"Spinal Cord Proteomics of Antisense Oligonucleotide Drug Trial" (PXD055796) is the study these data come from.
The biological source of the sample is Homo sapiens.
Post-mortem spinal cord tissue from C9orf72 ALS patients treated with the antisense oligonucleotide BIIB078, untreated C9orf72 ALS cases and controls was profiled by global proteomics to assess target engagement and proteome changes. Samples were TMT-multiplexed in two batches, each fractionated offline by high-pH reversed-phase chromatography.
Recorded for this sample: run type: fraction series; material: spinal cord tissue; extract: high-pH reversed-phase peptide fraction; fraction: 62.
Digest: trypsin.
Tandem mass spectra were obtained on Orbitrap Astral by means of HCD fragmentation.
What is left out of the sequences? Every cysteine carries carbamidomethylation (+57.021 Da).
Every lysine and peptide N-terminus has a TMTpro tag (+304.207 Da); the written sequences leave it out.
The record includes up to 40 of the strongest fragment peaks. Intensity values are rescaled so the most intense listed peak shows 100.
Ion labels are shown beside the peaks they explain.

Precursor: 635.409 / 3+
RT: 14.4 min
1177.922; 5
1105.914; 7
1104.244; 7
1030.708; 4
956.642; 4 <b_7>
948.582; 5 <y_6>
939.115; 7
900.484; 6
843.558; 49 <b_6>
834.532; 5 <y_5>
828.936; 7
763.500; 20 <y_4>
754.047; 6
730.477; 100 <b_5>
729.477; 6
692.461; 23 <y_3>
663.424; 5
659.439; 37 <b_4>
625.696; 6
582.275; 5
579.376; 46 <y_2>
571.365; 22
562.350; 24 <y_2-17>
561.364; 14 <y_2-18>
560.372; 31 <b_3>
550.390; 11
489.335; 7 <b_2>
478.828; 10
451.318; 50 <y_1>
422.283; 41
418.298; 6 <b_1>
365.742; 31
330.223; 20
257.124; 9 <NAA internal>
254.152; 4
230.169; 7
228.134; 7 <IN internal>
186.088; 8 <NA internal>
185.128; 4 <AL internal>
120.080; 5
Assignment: LAAVALINAAIQK (prob. 99%)
Elemental formula: C75[13C]14H156N18[15N]4O22
Share of listed intensity explained: 67%
Residues the ladder does not order: none